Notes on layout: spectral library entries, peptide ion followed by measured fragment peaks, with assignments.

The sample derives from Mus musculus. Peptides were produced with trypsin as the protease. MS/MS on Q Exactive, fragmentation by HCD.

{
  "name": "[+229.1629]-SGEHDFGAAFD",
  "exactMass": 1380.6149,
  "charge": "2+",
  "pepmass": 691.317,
  "mass_to_charge": [102.055,103.055,110.072,120.081,155.082,158.093,167.093,175.119,176.160,186.153,191.118,200.103,205.097,219.113,230.170,235.108,253.093,263.103,276.135,281.113,290.146,297.664,306.669,311.661,315.260,317.202,320.124,320.666,329.179,333.186,342.187,343.254,369.174,374.224,376.276,377.678,378.180,428.711,437.717,442.710,451.714,456.337,457.188,457.219,466.227,471.220,475.272,479.724,480.225,501.746,503.267,505.319,506.738,515.744,576.274,606.309,612.328,640.325,684.448,737.340,750.918,755.353,778.413,959.441],
  "height": [2,3,33,37,2,2,2,7,2,2,8,3,3,3,24,4,5,2,3,7,2,7,9,4,2,2,4,34,3,3,13,4,14,6,6,3,100,12,16,4,20,2,3,3,2,19,9,3,100,3,46,3,2,15,4,4,4,9,2,2,2,10,2,2],
  "assignment": ["immonium E","","immonium H","immonium F","","","","","","","internal AF-CO","internal GAA","internal FG","internal AF","intact tag","","internal HD","y_2-H2O","internal FGA","y_2","","","","","","b_1","internal DFG","","","","","","b_5-H2O^2","b_2","","","b_5^2","","","b_6-H2O^2","b_6^2","","","","","b_7-H2O^2","a_3","","b_7^2","","b_3","","b_8-H2O^2","b_8^2","","","a_4","b_4","","b_5-H2O","","b_5","","b_7"]
}
Estimated confidence: confident, 99%